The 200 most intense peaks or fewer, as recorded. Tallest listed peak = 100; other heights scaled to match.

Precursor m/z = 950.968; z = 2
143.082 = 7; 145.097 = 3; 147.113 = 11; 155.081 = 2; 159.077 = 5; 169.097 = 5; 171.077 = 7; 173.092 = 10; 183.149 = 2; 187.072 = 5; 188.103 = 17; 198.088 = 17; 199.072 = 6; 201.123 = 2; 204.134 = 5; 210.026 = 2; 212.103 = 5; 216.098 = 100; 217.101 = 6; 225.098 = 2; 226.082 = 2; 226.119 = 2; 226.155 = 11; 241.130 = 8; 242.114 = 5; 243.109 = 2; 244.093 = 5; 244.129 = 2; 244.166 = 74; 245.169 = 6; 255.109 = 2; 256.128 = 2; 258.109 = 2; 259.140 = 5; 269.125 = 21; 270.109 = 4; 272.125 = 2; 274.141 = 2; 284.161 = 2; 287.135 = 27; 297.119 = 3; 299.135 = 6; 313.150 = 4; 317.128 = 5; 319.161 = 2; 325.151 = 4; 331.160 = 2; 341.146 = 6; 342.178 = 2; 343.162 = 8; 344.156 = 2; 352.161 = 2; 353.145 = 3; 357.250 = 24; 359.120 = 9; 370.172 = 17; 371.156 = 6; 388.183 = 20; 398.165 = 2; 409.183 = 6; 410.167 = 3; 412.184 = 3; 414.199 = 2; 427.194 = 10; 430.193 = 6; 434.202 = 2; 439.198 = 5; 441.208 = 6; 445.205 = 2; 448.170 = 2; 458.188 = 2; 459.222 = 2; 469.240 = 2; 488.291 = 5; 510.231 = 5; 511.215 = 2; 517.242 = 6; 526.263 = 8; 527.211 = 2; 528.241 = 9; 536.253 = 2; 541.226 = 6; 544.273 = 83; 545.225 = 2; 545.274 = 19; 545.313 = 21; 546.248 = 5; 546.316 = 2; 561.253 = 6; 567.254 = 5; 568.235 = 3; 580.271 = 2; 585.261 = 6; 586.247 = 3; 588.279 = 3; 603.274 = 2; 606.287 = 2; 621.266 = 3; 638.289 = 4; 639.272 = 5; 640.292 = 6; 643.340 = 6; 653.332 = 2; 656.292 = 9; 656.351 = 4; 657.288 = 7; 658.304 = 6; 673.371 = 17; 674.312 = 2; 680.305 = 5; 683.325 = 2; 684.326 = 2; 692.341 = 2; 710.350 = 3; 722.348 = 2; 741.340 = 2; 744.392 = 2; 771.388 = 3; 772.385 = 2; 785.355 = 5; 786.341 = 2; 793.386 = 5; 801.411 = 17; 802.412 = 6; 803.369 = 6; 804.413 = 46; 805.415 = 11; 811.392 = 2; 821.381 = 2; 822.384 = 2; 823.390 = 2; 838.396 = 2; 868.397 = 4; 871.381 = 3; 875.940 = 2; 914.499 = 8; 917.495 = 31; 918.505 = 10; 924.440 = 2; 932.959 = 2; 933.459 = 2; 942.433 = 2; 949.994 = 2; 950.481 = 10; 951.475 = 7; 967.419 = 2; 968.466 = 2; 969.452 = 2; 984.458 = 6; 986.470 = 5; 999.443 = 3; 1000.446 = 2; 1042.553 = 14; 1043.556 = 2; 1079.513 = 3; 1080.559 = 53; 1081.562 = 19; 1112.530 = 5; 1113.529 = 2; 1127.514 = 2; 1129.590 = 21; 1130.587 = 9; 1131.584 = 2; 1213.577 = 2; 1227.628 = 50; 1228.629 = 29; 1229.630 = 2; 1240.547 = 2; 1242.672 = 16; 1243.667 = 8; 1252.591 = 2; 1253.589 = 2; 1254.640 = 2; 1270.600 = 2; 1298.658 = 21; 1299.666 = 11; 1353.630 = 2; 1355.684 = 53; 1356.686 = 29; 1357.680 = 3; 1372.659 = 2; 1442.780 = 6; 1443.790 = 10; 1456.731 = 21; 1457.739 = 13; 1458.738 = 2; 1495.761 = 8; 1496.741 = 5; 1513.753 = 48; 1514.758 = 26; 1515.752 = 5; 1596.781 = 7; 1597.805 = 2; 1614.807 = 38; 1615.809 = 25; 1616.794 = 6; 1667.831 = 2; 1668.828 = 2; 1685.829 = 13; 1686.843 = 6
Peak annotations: 147.113 [y1 +K] | 244.166 [y2 +P] | 357.250 [y3 +L] | 488.291 [y4 +M] | 545.313 [y5 +G] | 673.371 [y6 +Q] | 804.413 [y7 +M] | 917.495 [y8 +I] | 1080.559 [y9 +Y] | 1227.628 [y10 +F] | 1298.658 [y11 +A] | 1355.684 [y12 +G] | 1456.731 [y13 +T] | 1513.753 [y14 +G] | 1614.807 [y15 +T] | 1685.829 [y16 +A] | 216.098 [b2 +NT] | 287.135 [b3 +A] | 388.183 [b4 +T] | 445.205 [b5 +G] | 546.248 [b6 +T] | 603.274 [b7 +G] | 674.312 [b8 +A] | 821.381 [b9 +F] | 226.155 [y2-18] | 1496.741 [y14-17] | 1596.781 [y15-18] | 1667.831 [y16-18] | 198.088 [b2-18] | 199.072 [b2-17] | 269.125 [b3-18] | 270.109 [b3-17] | 370.172 [b4-18] | 371.156 [b4-17] | 427.194 [b5-18] | 528.241 [b6-18] | 585.261 [b7-18] | 586.247 [b7-17] | 803.369 [b9-18] | 967.419 [b10-17] | 1079.513 [b11-18] | 188.103 [a2] | 259.140 [a3] | 793.386 [a9] | 145.097 [internal-TA-28] | 155.081 [internal-TA-18] | 159.077 [internal-TG] | 173.092 [internal-TA] | 256.128 [internal-TAT-18] | 274.141 [internal-TAT] | 317.128 [internal-MQG] | 331.160 [internal-TATG] | 439.198 [internal-GAFY] | 448.170 [internal-MQGM] | 536.253 [internal-YIMQ] | 217.101 [b2 isotope] | 245.169 [y2 isotope] | 546.316 [y5 isotope] | 805.415 [y7 isotope] | 822.384 [b9 isotope] | 918.505 [y8 isotope] | 1081.562 [y9 isotope] | 1228.629 [y10 isotope] | 1229.630 [y10 2nd isotope] | 1299.666 [y11 isotope] | 1356.686 [y12 isotope] | 1357.680 [y12 2nd isotope] | 1457.739 [y13 isotope] | 1458.738 [y13 2nd isotope] | 1514.758 [y14 isotope] | 1515.752 [y14 2nd isotope] | 1615.809 [y15 isotope] | 1668.828 [y16-18 isotope] | 1686.843 [y16 isotope]
Possible peptides:
- NTATGTGAFYIMQGMLPK | very high
Mods: none
Molecular formula: C84H133N21O25S2
Explained intensity: 64%
Bond coverage: 16 of 17
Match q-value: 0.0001
Protein match: NADP-specific glutamate dehydrogenase (gdhA, P54386)
Residues whose order the peaks leave open: N1-T2

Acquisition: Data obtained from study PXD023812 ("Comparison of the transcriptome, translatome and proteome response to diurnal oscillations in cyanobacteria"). The sample was prepared from Synechocystis sp. PCC 6803 substr. GT-I. Protease: trypsin. The measurements used Q Exactive HF as the mass spectrometer and HCD for fragmentation.